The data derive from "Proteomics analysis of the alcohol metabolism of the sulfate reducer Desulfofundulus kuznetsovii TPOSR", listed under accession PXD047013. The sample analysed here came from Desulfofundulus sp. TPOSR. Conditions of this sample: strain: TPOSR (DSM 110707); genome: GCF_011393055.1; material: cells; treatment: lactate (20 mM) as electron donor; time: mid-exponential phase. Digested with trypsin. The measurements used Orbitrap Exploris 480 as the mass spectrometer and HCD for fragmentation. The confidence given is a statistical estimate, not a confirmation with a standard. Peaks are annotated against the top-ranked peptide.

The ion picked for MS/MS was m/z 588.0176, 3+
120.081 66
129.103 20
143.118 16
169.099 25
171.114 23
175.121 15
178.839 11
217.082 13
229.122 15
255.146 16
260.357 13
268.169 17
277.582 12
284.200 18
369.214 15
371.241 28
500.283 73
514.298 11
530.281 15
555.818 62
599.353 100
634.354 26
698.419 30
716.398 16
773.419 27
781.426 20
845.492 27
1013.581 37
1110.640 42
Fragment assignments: 120.081: imm(F) | 143.118: a2 | 169.099: internal PA | 171.114: b2 | 175.121: y1 | 255.146: y2-NH3 | 284.200: b3 | 369.214: internal PAVT | 371.241: y3 | 500.283: y4 | 555.818: y10²⁺ | 599.353: y5 | 698.419: y6 | 845.492: y7 | 1013.581: y9 | 1110.640: y10
Leading candidate: GLLPAVTPPAFVVEVPR - 99%
Precursor error: +6.8 ppm
Intensity explained: 73%
Protein match: Arginine--tRNA ligase (argS, A0A1M6KBN1)
Order not shown by the fragments: G1-L2, P4-T7, P9-A10, V15-P16